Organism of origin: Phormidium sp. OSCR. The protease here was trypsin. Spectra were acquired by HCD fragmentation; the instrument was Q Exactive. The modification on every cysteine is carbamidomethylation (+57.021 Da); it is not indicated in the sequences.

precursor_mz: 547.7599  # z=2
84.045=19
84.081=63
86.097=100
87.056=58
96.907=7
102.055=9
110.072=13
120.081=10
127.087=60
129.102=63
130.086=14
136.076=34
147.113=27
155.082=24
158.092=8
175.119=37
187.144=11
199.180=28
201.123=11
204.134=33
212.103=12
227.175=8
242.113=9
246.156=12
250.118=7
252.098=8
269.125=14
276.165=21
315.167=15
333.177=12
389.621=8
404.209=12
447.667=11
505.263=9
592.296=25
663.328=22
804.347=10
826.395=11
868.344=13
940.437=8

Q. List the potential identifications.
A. GPNYASTAEGK (confidence 0.99)

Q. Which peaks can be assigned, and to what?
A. 147.113 [y1], 204.134 [y2], 333.177 [y3], 505.263 [y5], 592.296 [y6], 663.328 [y7], 826.395 [y8], 940.437 [y9], 155.082 [b2], 269.125 [b3], 129.102 [y1-H2O], 130.086 [y1-NH3], 315.167 [y3-H2O], 252.098 [b3-NH3], 127.087 [a2], 84.045 [Imm-E-H2O], 84.081 [Imm-K-NH3], 87.056 [Imm-N], 102.055 [Imm-E], 136.076 [Imm-Y]

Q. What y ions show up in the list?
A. y1, y2, y3, y5, y6, y7, y8 and y9.